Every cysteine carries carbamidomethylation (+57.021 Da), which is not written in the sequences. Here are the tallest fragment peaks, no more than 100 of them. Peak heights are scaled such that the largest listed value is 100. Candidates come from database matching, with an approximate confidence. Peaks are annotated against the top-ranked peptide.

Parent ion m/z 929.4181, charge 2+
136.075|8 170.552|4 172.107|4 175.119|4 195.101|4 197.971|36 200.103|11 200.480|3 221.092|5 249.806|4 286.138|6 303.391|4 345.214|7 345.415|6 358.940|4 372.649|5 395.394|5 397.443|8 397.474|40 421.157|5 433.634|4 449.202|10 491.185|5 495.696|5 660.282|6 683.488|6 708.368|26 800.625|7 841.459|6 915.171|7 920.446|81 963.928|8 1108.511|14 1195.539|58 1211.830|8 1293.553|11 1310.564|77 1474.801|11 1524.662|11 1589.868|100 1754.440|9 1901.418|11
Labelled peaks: 175.119 y1+ +R, 708.368 y6+, 920.446 y8+ +PD, 1108.511 y10+ +GM, 1195.539 y11+ +S, 1310.564 y12+ +D, 1524.662 y14+ +DV, 221.092 b2+ +YG, 449.202 b4+ +LD, 286.138 GLD internal, 136.075 Y immonium
Ranking:
1. YGLDVDSGMPDEALYGR	weak, 50%
2. YGIDVDSGMPDEALYGR	weak, 50%
These differ only by I and L, which have the same mass.
Measured neutral mass: 1856.822 Da

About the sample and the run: Sample organism: Schistosoma mansoni. Conditions of this sample: material: esophageal fragment of adult worm; time: adult, 45 days after mouse infection. The digesting enzyme was trypsin. The experiment used Q Exactive HF as its mass spectrometer.